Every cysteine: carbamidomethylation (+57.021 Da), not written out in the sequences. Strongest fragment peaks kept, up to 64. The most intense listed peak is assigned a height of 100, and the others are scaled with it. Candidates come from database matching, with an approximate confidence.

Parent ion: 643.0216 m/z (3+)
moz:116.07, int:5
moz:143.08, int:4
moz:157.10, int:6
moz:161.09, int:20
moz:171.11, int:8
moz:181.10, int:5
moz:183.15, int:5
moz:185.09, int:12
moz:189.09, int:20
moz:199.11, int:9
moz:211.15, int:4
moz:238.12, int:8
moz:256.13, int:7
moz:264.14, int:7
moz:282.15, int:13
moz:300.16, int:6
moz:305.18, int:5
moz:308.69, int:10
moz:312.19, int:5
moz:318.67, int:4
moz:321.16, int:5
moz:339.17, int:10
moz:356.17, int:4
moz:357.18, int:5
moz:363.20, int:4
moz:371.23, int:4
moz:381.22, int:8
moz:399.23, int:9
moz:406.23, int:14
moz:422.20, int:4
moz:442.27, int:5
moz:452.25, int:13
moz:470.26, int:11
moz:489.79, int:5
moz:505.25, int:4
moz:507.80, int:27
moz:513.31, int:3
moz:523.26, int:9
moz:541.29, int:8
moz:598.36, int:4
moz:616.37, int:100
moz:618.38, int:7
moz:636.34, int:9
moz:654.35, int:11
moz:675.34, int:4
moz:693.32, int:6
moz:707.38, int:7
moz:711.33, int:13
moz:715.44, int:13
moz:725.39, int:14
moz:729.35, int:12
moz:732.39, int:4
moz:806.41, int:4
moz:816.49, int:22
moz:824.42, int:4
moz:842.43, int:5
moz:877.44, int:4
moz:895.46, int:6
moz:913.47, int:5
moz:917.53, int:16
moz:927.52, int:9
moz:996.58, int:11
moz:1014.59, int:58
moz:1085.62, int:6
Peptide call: TSPSPGTTLAPTTVPITSAK
Confidence: secure, 99%
Molecular formula: C84H143N21O30; Protein: Beta-crystallin B1 (CRYBB1, P53674); Residues: 31-50; Species: Homo sapiens
Peaks accounted for: 157.10: int(SP-CO), 161.09: a(2), 171.11: int(PT-CO), 181.10: int(PT-H2O), 183.15: int(PI-CO), 185.09: int(SP), 189.09: b(2), 199.11: int(PT), 211.15: int(PI), 238.12: int(PGT-H2O), 256.13: int(PGT), 264.14: int(PSP-H2O), 282.15: int(PSP), 300.16: int(PTT), 305.18: y(3), 308.69: y(6)^2, 312.19: int(PIT), 339.17: int(PSPG), 357.18: int(PGTT), 399.23: int(PTTV), 406.23: y(4), 470.26: int(PGTTL), 507.80: y(10)^2, 598.36: y(6)-H2O, 616.37: y(6), 711.33: b(8)-H2O, 715.44: y(7), 729.35: b(8), 816.49: y(8), 824.42: b(9)-H2O, 842.43: b(9), 895.46: b(10)-H2O, 913.47: b(10), 917.53: y(9), 996.58: y(10)-H2O, 1014.59: y(10), 1085.62: y(11)

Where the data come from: The origin of the sample is Homo sapiens. The experiment used HCD for fragmentation.